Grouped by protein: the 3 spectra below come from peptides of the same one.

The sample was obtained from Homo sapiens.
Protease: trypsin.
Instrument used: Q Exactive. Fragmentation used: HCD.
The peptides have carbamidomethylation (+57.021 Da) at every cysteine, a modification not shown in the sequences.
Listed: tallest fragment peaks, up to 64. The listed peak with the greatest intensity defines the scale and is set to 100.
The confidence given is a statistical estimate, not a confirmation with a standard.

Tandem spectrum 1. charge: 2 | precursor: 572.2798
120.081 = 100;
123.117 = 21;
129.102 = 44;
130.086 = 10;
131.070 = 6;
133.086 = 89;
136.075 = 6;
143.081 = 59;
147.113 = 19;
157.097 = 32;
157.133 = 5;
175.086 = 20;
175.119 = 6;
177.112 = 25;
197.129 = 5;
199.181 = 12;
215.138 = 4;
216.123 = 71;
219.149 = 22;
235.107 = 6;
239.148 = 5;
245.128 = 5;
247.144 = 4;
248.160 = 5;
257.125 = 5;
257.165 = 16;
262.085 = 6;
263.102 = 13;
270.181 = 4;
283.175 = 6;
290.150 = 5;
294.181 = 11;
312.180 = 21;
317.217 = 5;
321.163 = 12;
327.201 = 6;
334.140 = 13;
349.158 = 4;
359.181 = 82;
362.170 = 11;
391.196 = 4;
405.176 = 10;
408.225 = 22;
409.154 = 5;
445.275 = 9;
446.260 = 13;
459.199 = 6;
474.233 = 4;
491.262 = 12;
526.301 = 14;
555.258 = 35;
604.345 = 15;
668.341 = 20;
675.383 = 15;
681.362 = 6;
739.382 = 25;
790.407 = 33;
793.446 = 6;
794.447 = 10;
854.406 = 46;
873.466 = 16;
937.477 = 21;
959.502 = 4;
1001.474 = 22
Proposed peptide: (carb)-VFDAIM(ox)NFK
Estimated probability: 85%
Peaks accounted for: y1 147.113, y2 294.181, y3 408.225, y4 555.258, y5 668.341, y6 739.382, y7 854.406, y8 1001.474, b1 143.081, b2 290.150, b3 405.176, y1-18 129.102, y1-17 130.086, y3-17 391.196, y4-64 491.262, y5-64 604.345, y6-64 675.383, y7-64 790.407, y8-64 937.477, int. FDA 334.140, int. M(ox)NF 409.154, immonium F 120.081

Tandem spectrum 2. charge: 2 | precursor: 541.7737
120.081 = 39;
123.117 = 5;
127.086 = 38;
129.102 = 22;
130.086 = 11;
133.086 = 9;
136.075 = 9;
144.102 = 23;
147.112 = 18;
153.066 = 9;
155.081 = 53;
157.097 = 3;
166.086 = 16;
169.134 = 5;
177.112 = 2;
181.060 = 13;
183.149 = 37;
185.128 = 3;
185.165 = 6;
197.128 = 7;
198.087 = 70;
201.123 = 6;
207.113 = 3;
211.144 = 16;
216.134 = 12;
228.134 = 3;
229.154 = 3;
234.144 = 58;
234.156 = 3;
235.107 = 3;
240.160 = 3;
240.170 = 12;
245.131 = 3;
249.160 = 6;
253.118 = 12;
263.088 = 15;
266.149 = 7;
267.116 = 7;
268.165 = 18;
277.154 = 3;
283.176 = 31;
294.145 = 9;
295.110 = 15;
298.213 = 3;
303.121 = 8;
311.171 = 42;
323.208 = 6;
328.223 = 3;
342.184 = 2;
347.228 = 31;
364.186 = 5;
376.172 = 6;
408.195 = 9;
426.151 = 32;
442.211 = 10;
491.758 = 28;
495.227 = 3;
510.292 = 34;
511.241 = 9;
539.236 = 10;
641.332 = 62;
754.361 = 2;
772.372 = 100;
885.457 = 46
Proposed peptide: (carb)-GPLMMYISK
Estimated probability: 85%
Peaks accounted for: y1 147.112, y2 234.144, y3 347.228, y4 510.292, y5 641.332, y6 772.372, y7 885.457, y8(2+) 491.758, b2 198.087, b3 311.171, b4 442.211, y1-18 129.102, y1-17 130.086, y2-18 216.134, y6-18 754.361, a3 283.176, int. PL-28 183.149, int. IS 201.123, int. PL 211.144, int. LM 245.131, int. YI-28 249.160, int. MM 263.088, int. MY-28 267.116, int. YI 277.154, int. MY 295.110, int. PLM 342.184, int. YIS 364.186, int. LMM 376.172, int. MYI 408.195, int. MMY 426.151, int. MYIS 495.227, int. LMMY 539.236, immonium Y 136.075

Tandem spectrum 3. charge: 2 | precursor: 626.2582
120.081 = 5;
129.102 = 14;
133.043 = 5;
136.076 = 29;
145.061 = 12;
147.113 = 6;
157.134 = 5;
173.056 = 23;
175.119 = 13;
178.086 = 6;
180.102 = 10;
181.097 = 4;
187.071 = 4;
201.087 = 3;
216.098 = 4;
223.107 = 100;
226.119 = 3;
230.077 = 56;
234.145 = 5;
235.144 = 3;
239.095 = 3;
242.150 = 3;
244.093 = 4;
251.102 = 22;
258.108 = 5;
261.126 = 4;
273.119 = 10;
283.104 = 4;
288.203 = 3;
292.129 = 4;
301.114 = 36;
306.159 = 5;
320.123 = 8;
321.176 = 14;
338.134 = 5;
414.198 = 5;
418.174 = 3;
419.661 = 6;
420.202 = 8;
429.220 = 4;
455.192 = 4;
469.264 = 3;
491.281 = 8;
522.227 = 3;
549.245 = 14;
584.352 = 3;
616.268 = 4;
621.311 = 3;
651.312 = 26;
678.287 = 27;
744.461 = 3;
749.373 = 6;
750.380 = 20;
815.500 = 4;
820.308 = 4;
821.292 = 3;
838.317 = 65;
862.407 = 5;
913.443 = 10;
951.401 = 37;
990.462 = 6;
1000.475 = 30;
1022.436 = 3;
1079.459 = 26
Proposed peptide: (carb)-EGALCEENMR
Estimated probability: 90%
Peaks accounted for: y1 175.119, y2 306.159, y3 420.202, y4 549.245, y5 678.287, y6 838.317, y6(2+) 419.661, y7 951.401, y8 1022.436, y9 1079.459, b1 173.056, b2 230.077, b3 301.114, b4 414.198, y6-18 820.308, y6-17 821.292, b3-18 283.104, a1 145.061, a3 273.119, int. EN-28 216.098, int. GAL 242.150, int. EN 244.093, immonium C(cam) 133.043

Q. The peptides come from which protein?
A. Elongation factor 2 (EEF2, P13639).

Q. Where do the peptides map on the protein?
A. VFDAIMNFK (300-308), GPLMMYISK (392-400), EGALCEENMR (689-698).

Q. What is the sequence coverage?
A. Coverage = 28/858 residues = 3%.